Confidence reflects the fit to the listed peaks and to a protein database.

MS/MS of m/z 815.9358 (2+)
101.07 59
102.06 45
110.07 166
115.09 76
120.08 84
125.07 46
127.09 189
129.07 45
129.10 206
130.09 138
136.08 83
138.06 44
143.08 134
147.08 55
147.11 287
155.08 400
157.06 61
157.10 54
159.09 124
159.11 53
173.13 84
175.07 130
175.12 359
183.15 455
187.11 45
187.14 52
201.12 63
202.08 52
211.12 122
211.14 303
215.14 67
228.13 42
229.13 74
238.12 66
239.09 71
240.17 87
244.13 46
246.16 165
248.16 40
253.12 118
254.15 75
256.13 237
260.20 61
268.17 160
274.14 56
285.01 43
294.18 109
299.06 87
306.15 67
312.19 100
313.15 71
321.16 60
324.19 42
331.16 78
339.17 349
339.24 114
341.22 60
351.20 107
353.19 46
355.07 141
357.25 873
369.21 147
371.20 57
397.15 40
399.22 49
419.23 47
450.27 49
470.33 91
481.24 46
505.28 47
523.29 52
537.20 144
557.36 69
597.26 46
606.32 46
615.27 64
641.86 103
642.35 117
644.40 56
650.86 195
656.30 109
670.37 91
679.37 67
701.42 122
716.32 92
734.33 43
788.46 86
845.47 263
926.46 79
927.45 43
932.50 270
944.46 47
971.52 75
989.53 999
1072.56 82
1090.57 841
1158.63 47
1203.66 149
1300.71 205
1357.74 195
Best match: SSVGPLTGSGSGSSLPIK
Reliability: 99%
PTMs: none
Calculated monoisotopic mass: 1629.8574 Da
Precursor mass error: -0.2 ppm
Share of listed intensity explained: 68%
Neutral mass: 1629.857 Da
Peak annotations: [(989.53, "y11"), (357.25, "y3"), (1090.57, "y12"), (183.15, "PL-CO internal"), (155.08, "GP internal"), (211.14, "PL internal"), (147.11, "y1"), (932.50, "y10"), (845.47, "y9"), (256.13, "b3-H2O"), (129.10, "y1-H2O"), (1300.71, "y14"), (650.86, "y14++"), (1357.74, "y15"), (127.09, "GP-CO internal"), (268.17, "GPL internal"), (1203.66, "y13"), (369.21, "GPLT internal"), (130.09, "y1-NH3"), (175.07, "b2"), (701.42, "y7"), (642.35, "b7"), (339.24, "y3-H2O"), (294.18, "PLT-H2O internal"), (641.86, "y14-H2O++"), (312.19, "PLT internal"), (470.33, "y4"), (670.37, "y15-H2O++"), (788.46, "y8"), (173.13, "SL-CO internal"), (1072.56, "y12-H2O"), (331.16, "b4"), (971.52, "y11-H2O"), (254.15, "VGP internal"), (313.15, "b4-H2O"), (557.36, "y5"), (679.37, "y15++"), (215.14, "LT internal"), (201.12, "SL internal"), (157.06, "b2-H2O"), (260.20, "y2"), (644.40, "y6"), (274.14, "b3"), (147.08, "a2"), (157.10, "VG internal"), (159.11, "SV-CO internal"), (187.14, "LT-CO internal"), (523.29, "b6-H2O"), (202.08, "GSG internal"), (244.13, "SVG internal"), (187.11, "SV internal")]

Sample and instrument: The analysed material came from Drosophila melanogaster. The digest was prepared with trypsin. The peptide ions were fragmented by HCD; the mass spectrometer was Q Exactive.